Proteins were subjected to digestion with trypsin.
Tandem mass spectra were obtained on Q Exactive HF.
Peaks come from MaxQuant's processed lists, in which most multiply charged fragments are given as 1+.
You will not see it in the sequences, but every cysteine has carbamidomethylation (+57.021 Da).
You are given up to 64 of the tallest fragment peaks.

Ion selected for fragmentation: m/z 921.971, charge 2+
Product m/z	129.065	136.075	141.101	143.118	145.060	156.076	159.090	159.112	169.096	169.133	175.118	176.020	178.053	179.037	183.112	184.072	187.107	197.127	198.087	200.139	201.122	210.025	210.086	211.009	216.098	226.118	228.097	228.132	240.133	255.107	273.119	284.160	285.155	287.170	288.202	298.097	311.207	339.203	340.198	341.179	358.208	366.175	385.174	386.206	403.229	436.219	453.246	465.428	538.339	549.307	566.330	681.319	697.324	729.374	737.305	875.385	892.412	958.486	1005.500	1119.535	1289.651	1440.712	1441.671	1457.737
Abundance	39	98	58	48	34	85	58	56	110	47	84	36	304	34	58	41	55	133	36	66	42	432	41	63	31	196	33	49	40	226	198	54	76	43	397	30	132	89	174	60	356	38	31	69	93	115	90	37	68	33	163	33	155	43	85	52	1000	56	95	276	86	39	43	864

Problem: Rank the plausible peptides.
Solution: {"AGSGIPAGINIPNYDDLR": "99%"}

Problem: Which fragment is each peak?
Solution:
y1 175.118
y2 288.202
y3 403.229
y5 681.319
y7 892.412
y8 1005.500
y9 1119.535
y11 1289.651
y13 1457.737
y13(2+) 729.374
b2 129.065
b3 216.098
b4 273.119
b5 386.206
b15 1440.712
y7-NH3 875.385
b3-H2O 198.087
b4-H2O 255.107
a5 358.208
internal PA-CO 141.101
internal GS 145.060
internal PA 169.096
internal IN-CO 200.139
internal PAG 226.118
internal IN 228.132
internal GIN 285.155
internal GIPA 339.203
internal PAGIN 453.246
internal PAGINI 566.330
imm(Y) 136.075

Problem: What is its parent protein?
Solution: Dipeptidyl peptidase 3 (Dpp3, Q99KK7), residues 382 to 399.

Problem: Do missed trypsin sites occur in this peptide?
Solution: None.